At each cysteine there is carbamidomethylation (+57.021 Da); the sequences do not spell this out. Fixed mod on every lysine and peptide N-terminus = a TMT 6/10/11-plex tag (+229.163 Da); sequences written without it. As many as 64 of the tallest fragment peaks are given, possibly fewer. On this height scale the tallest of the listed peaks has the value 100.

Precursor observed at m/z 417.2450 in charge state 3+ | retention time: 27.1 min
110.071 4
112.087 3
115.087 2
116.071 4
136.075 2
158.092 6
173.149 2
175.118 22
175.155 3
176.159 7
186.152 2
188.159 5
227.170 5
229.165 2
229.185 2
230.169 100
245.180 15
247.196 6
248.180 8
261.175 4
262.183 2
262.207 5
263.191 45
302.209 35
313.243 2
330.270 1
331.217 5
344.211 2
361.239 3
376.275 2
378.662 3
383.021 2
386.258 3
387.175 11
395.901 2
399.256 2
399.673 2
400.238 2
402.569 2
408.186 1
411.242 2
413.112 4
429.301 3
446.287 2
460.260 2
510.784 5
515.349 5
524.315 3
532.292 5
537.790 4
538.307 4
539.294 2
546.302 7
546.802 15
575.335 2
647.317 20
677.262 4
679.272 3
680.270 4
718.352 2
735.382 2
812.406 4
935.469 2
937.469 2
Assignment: TSNDAKR
Estimated confidence: probable, 95%
Other candidates: none
Formula: C46[13C]8H94N14[15N]2O17
Monoisotopic mass: 1248.7192 Da
Error: -4.8 ppm
Bond coverage: 5 of 6
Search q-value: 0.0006
Taxon: Mus musculus
Neutral mass: 1248.713 Da
Residues the ladder does not order: S2-N3
Annotation: {"whole tag": 230.169, "y3^2": 302.209, "y1": 175.118, "b4": 647.317, "y1-17": 158.092, "b3": 532.292, "y2-17": 515.349, "b1": 331.217, "b6^2": 538.307, "Imm-R-17": 112.087, "y6^2": 460.260, "precursor-18^3": 411.242, "b2-18": 400.238, "b5": 718.352}

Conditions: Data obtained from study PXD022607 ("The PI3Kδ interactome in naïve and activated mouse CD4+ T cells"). The sample was sourced from Mus musculus. Streptavidin pull-down of p110δ-AviTag or control from lysates; in-gel trypsin digestion; TMT10plex labelling; high-pH reversed-phase fractionation; nLC-MS/MS on Q Exactive Plus with HCD. Sample details: material: CD4+ T cell blasts; extract: streptavidin affinity purification; mixed: p110δ-AviTag vs control pull-down, unstimulated vs TCR-stimulated. Enzymatic digestion was performed using trypsin. Acquisition details: instrument Q Exactive Plus, fragmentation HCD.